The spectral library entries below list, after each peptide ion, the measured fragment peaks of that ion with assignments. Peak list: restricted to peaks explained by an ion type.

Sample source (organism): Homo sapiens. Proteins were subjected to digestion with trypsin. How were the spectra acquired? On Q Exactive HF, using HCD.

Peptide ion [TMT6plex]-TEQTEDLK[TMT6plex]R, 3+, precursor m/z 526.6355
112.087 [8] "immonium R-NH3"
158.092 [13] "y1-NH3"
175.119 [71] "y1"
230.170 [100] "tag ion"
303.223 [6] "a1"
323.234 [69] "y3²⁺"
331.217 [21] "b1"
372.234 [8] "y4-NH3²⁺"
380.747 [16] "y4²⁺"
432.266 [10] "a2"
460.260 [42] "b2"
471.349 [11] "internal-LK[TMT6plex]"
515.350 [13] "y2-NH3"
559.822 [6] "y7²⁺"
560.323 [12] "a3"
588.319 [25] "b3"
624.342 [8] "y8²⁺"
628.435 [10] "y3-NH3"
645.460 [8] "y3"
661.370 [6] "a4"
671.355 [10] "b4-H2O"
689.367 [13] "b4"
790.413 [7] "a5"
818.410 [11] "b5"
933.435 [43] "b6"
1046.519 [6] "b7"
Conf.: 0.99

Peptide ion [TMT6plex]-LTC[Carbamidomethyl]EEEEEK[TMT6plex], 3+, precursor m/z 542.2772
133.043 [14] "immonium C(cam)"
230.170 [100] "tag ion"
244.157 [7] "y2-H2O²⁺"
315.259 [17] "a1"
343.253 [36] "b1"
376.275 [93] "y1"
416.307 [8] "a2"
426.291 [14] "b2-H2O"
444.302 [45] "b2"
487.308 [24] "y2-H2O"
505.318 [52] "y2"
576.338 [24] "a3"
604.333 [41] "b3"
616.350 [16] "y3-H2O"
634.361 [35] "y3"
705.380 [34] "a4"
733.375 [53] "b4"
745.392 [9] "y4-H2O"
763.403 [14] "y4"
834.423 [17] "a5"
862.418 [24] "b5"
991.459 [7] "b6"
Conf.: 0.99

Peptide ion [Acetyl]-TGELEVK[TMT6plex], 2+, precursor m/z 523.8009
116.071 [4] "a1"
144.065 [8] "b1"
159.076 [14] "internal-GE-CO"
183.076 [50] "b2-H2O"
187.071 [100] "internal-GE"
201.087 [5] "b2"
215.139 [15] "internal-EL-CO"
225.123 [2] "internal-EL-H2O"
230.170 [30] "tag ion"
243.134 [12] "internal-EL"
300.155 [6] "internal-GEL"
302.134 [9] "a3"
312.119 [6] "b3-H2O"
330.129 [34] "b3"
359.249 [3] "y1-NH3"
376.275 [90] "y1"
443.213 [3] "b4"
475.344 [84] "y2"
586.376 [16] "y3-H2O"
604.386 [47] "y3"
717.470 [18] "y4"
Conf.: 0.99

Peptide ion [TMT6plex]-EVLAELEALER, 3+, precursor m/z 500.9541
112.087 [4] "immonium R-NH3"
157.134 [9] "internal-LA-CO"
158.092 [11] "y1-NH3"
173.092 [6] "internal-AE-CO"
175.119 [58] "y1"
183.076 [3] "internal-AE-H2O"
185.128 [9] "internal-LA"
201.087 [20] "internal-AE"
209.126 [2] "y3²⁺"
215.139 [19] "internal-EL-CO"
225.123 [4] "internal-EL-H2O"
230.170 [12] "tag ion"
243.134 [20] "internal-EL"
286.151 [2] "y2-H2O"
287.135 [14] "y2-NH3"
296.160 [2] "internal-LAE-H2O"
304.161 [16] "y2"
314.171 [11] "internal-LAE"
331.218 [15] "a1"
359.212 [72] "b1"
400.219 [7] "y3-NH3"
417.245 [19] "y3"
430.286 [26] "a2"
458.281 [100] "b2"
471.256 [4] "y4-NH3"
488.282 [56] "y4"
543.371 [11] "a3"
571.365 [94] "b3"
599.315 [14] "y5-H2O"
614.407 [6] "a4"
617.325 [45] "y5"
642.402 [71] "b4"
730.409 [19] "y6"
743.449 [13] "a5"
771.444 [56] "b5"
841.441 [5] "y7-H2O"
859.452 [5] "y7"
884.530 [4] "b6"
930.487 [3] "y8"
Conf.: 0.99

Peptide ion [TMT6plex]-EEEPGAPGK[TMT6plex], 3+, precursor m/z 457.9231
230.170 [85] "tag ion"
265.678 [6] "y3²⁺"
359.212 [19] "b1"
376.276 [100] "y1"
433.297 [26] "y2"
488.255 [27] "b2"
512.336 [9] "y3-H2O"
530.350 [12] "y3"
589.303 [32] "a3"
617.298 [50] "b3"
771.372 [9] "b5"
Conf.: 0.99

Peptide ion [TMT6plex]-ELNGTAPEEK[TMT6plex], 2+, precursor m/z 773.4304
227.103 [6] "internal-PE"
230.170 [100] "tag ion"
331.217 [31] "a1"
356.145 [6] "internal-PEE"
359.212 [60] "b1"
376.275 [32] "y1"
444.302 [11] "a2"
472.297 [22] "b2"
487.307 [4] "y2-H2O"
505.318 [24] "y2"
558.345 [8] "a3"
586.340 [24] "b3"
634.360 [5] "y3"
643.361 [19] "b4"
716.414 [20] "a5"
726.398 [8] "b5-H2O"
731.414 [79] "y4"
744.409 [38] "b5"
764.425 [3] "prec-H2O²⁺"
764.918 [5] "prec-NH3²⁺"
787.451 [8] "a6"
797.435 [8] "b6-H2O"
798.422 [3] "b6-NH3"
802.451 [22] "y5"
815.446 [26] "b6"
903.498 [7] "y6"
960.521 [12] "y7"
1041.542 [5] "b8"
1074.562 [8] "y8"
1170.578 [5] "b9"
1187.649 [5] "y9"
Conf.: 0.99